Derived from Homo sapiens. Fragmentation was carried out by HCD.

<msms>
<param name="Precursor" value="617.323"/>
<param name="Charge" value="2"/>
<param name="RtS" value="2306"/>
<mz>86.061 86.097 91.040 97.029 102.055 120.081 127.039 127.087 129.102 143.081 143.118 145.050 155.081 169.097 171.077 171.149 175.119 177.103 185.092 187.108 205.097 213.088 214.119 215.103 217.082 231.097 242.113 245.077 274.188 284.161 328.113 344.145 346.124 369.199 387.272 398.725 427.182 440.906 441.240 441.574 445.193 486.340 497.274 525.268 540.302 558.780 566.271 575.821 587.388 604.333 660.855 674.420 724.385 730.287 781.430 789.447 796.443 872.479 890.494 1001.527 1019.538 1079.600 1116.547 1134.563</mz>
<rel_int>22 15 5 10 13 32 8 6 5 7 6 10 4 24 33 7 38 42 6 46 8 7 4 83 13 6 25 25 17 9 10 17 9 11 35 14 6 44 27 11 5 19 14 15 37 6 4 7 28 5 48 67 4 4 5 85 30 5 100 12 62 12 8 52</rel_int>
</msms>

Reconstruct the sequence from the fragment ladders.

Precursor m/z = 617.323, charge = 2+, neutral mass = 1232.631 Da.

y ions read from the C-terminal end; the starting point is water plus a proton (19.018):
y1 175.119: +156.101 = R
y2 274.188: +99.069 = V
y3 387.272: +113.084 = L/I
y4 486.340: +99.068 = V
y5 587.388: +101.048 = T
y6 674.420: +87.032 = S
y7 789.447: +115.027 = D
y8 890.494: +101.047 = T
y9 1019.538: +129.044 = E
y10 1134.563: +115.025 = a mass that would fit D
MH+ - last y ion: 99.08 = V

b series, read from the N-terminus, starting from a proton (1.007):
b2 215.103: +214.096 = maybe D + V; order not shown
b3 344.145: +129.042 = E
b4 445.193: +101.048 = T

Putting the steps together: V[gap 115.025]ETDSTVLVR. This is not a full sequence. Each L may be isoleucine.

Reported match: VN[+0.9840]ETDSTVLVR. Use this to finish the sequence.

115.025: N[+0.9840], 115.027 by calculation
Calculated mass 1232.625 Da; observed 1232.631 Da.

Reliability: 0.99
Explained peaks:
86.097	imm. L/I
102.055	imm. E
175.119	y1
187.108	a2
213.088	int. ET-H2O
215.103	b2
217.082	int. TD
231.097	int. ET
245.077	int. N[+0.9840]E
274.188	y2
328.113	int. N[+0.9840]ET-H2O
344.145	b3
346.124	int. N[+0.9840]ET
387.272	y3
427.182	b4-H2O
445.193	b4
486.340	y4
558.780	y10-H2O^2
587.388	y5
674.420	y6
730.287	b7-H2O
789.447	y7
872.479	y8-H2O
890.494	y8
1001.527	y9-H2O
1019.538	y9
1116.547	y10-H2O
1134.563	y10